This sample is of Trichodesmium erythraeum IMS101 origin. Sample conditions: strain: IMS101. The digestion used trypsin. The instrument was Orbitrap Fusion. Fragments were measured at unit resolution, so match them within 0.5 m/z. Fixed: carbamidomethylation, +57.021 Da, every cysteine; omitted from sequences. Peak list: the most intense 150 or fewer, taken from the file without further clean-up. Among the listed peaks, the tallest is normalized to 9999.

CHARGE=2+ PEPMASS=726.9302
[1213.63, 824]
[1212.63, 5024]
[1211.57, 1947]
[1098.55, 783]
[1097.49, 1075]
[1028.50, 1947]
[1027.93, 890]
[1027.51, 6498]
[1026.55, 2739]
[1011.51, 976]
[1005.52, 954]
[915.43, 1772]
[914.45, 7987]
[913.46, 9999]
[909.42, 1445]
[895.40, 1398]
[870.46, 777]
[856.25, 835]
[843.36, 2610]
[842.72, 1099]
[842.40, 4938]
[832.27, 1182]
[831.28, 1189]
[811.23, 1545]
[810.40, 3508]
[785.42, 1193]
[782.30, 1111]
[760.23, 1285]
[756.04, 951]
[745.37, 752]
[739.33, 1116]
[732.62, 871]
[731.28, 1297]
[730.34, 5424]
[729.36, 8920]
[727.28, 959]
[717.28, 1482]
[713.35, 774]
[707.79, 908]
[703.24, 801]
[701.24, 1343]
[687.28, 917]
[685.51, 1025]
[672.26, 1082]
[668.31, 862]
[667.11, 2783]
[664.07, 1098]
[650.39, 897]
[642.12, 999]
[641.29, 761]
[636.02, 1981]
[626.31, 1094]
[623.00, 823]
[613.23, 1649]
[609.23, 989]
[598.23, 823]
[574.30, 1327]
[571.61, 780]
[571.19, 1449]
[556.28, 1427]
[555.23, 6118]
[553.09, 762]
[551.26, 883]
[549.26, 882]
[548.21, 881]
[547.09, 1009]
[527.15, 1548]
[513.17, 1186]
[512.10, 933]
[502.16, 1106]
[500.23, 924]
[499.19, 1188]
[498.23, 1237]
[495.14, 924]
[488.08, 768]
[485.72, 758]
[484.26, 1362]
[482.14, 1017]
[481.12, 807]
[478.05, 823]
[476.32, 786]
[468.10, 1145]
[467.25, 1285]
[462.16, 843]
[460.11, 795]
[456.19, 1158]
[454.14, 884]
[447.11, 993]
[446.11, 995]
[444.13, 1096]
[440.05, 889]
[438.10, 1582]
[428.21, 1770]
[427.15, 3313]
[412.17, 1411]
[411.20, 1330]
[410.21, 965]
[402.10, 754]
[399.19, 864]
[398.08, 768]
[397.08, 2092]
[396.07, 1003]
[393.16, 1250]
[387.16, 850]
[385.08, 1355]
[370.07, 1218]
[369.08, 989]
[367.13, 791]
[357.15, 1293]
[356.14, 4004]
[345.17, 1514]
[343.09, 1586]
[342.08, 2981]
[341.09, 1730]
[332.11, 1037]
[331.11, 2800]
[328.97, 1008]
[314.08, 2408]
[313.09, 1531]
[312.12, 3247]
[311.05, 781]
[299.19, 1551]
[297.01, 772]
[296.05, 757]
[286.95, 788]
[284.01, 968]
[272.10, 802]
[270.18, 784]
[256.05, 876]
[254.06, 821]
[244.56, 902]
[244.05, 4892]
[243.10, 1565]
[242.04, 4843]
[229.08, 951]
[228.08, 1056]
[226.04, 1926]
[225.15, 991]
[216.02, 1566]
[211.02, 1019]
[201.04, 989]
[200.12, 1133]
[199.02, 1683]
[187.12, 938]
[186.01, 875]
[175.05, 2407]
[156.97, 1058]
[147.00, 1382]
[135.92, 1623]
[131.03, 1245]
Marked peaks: y1 (175.05), y3 (387.16), y4 (484.26), y5 (571.19), y6 (672.26), y7 (729.36), y8 (842.40), y9 (913.46), y10 (1026.55), y12 (1211.57), b2 (242.04), b3 (356.14), b4 (427.15), y4-NH3 (467.25), b4-NH3 (410.21), a4 (399.19), b3 isotope (357.15), y7 isotope (730.34)
First choice: LQNAIALGTSPIVR [0.99]
Mods: none
Intensity explained: 24%
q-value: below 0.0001
Species: Trichodesmium erythraeum